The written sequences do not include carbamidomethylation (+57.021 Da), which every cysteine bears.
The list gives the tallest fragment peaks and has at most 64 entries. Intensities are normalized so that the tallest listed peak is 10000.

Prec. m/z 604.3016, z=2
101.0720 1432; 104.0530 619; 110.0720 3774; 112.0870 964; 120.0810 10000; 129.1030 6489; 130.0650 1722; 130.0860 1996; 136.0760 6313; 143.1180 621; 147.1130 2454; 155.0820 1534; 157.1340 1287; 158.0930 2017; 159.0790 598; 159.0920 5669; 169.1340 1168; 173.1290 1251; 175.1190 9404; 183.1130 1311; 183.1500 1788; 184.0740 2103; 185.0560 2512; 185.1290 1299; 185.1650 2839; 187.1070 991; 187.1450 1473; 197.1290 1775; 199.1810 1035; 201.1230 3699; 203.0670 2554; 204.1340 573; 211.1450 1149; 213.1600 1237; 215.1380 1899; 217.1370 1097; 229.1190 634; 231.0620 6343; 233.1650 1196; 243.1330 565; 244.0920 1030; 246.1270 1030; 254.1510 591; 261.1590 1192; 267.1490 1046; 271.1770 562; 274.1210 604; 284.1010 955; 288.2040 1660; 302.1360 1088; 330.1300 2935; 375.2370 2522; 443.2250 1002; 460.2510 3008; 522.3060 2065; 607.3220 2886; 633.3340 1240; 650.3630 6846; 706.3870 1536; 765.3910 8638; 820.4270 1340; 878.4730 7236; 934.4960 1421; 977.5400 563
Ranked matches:
#1 DDVLDQFSLR 99%
Molecular formula: C52H82N14O19
Cleavages seen: 8 of 9
Taxon: Neurospora crassa
Neutral mass: 1206.589 Da
Ions assigned:
immonium Q 101.0720
immonium R-NH3 112.0870
immonium F 120.0810
y(1)-NH3 158.0930
internal-SL-CO 173.1290
y(1) 175.1190
internal-SL-H2O 183.1130
internal-VL-CO 185.1650
internal-SL 201.1230
a(2) 203.0670
internal-VL 213.1600
internal-LD 229.1190
b(2) 231.0620
internal-DQ 244.0920
y(2)-NH3 271.1770
y(2) 288.2040
a(3) 302.1360
b(3) 330.1300
y(3) 375.2370
y(4) 522.3060
y(5)-NH3 633.3340
y(5) 650.3630
y(6) 765.3910
y(7) 878.4730
y(8) 977.5400

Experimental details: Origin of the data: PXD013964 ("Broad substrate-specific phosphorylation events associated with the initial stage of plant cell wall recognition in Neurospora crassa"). Derived from Neurospora crassa. Proteins were cut into peptides with trypsin. Mass spectrometer used: Q Exactive.